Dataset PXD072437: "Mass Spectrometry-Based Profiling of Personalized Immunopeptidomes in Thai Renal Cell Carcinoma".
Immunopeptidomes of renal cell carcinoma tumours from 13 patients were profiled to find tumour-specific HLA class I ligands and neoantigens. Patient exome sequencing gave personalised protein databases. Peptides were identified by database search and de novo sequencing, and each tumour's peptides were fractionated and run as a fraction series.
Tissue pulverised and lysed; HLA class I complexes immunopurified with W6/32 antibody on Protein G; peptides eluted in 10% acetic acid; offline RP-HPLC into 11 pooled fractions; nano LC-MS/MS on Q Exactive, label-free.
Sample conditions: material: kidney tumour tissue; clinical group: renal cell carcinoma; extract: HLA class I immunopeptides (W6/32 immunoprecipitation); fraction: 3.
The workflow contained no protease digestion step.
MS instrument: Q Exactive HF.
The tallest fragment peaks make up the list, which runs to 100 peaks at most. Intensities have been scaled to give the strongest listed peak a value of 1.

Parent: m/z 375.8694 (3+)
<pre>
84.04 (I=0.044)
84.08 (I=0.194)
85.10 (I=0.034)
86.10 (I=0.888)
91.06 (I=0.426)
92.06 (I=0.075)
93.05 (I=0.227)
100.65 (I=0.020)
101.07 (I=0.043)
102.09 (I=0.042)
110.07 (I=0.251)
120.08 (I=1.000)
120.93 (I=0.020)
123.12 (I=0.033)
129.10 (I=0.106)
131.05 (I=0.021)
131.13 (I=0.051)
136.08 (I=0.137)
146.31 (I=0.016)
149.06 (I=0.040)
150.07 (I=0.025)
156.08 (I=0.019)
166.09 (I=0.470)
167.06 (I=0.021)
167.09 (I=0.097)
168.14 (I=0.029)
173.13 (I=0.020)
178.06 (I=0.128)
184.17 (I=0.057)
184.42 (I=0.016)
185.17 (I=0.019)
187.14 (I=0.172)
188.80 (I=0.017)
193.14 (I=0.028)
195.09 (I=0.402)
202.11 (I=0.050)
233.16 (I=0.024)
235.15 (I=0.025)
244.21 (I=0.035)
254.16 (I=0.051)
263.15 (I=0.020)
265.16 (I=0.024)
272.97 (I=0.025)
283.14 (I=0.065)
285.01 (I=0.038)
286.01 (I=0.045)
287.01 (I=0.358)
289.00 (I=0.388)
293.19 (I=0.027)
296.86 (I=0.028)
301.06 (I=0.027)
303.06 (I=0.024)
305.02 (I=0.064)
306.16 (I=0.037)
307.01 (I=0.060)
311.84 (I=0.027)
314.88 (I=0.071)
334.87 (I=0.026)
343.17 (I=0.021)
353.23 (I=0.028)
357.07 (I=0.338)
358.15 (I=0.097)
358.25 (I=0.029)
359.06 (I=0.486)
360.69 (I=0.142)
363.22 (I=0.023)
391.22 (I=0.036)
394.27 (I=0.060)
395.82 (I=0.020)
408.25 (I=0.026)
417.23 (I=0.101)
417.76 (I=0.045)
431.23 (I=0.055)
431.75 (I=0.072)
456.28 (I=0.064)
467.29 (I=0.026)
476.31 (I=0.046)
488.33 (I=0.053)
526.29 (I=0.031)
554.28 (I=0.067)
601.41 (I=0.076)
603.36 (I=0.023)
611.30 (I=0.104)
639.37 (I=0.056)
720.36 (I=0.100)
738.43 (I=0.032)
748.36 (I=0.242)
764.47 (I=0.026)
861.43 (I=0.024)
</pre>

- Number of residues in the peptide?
  Length: 9 residues.

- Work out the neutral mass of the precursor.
  1124.586 Da, the result of (m/z minus 1.00728) times 3.

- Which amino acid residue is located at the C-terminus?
  F, that is, phenylalanine.

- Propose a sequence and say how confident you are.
  * GHYPRHIVF (99%)

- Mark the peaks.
  - y1, 166.09
- y2, 265.16
- b2, 195.09
- b3, 358.15
- b5, 611.30
- b5++, 306.16
- b6, 748.36
- b7, 861.43
- b7++, 431.23
- a2, 167.09
- a6, 720.36
- int. PR, 254.16
- int. PRH, 391.22
- int. HYPR, 554.28
- imm(L/I), 86.10
- imm(H), 110.07
- imm(F), 120.08
- imm(Y), 136.08

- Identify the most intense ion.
  The signal at m/z 120.08 is annotated imm(F): the immonium ion of phenylalanine.

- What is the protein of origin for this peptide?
  Phosphatidylinositol-3,5-bisphosphate 3-phosphatase MTMR14 (MTMR14, Q8NCE2), residues 83 to 91.